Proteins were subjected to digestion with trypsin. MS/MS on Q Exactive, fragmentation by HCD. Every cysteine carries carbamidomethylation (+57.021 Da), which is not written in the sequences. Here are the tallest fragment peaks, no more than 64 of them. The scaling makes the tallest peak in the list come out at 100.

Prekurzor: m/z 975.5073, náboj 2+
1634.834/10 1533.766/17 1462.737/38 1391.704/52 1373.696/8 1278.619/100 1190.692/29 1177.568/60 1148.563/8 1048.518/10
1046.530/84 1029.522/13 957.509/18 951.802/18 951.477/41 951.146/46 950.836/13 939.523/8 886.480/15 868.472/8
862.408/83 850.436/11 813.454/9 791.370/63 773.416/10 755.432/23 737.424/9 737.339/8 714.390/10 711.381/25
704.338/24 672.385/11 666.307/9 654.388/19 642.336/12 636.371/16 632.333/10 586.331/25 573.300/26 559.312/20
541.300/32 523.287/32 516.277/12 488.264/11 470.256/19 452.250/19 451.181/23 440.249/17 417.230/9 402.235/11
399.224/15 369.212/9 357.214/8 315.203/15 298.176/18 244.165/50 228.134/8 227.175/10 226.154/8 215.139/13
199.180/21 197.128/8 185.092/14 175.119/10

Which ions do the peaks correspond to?
1278.62 is y13 | 1046.53 is y11 | 862.41 is y9 | 791.37 is y8 | 1177.57 is y12 | 1391.70 is y14 | 244.17 is y2 | 1462.74 is y15 | 541.30 is b6-H2O | 573.30 is y6 | 704.34 is y7 | 755.43 is b8-H2O | 559.31 is b6 | 470.26 is b5-H2O | 654.39 is b7-H2O | 298.18 is b3-H2O | 957.51 is b10-H2O | 1533.77 is y16 | 315.20 is y3 | 399.22 is b4-H2O | 185.09 is b2-H2O | 215.14 is internal TL | 516.28 is y5 | 402.24 is y4 | 672.39 is b7 | 1634.83 is y17 | 417.23 is b4 | 226.15 is y2-H2O | 357.21 is internal LTAA | 1373.70 is y14-H2O | 197.13 is internal TL-H2O

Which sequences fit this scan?
#1 TTLTAALTMALASMGNSAPK - 0.99

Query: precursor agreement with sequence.
The deviation from the calculated m/z of 975.5054 is +2.0 ppm.

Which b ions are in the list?
b4, b6 and b7.

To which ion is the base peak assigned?
m/z 1278.619 corresponds to y13, i.e. the last 13 residues (TMALASMGNSAPK), charge 1+.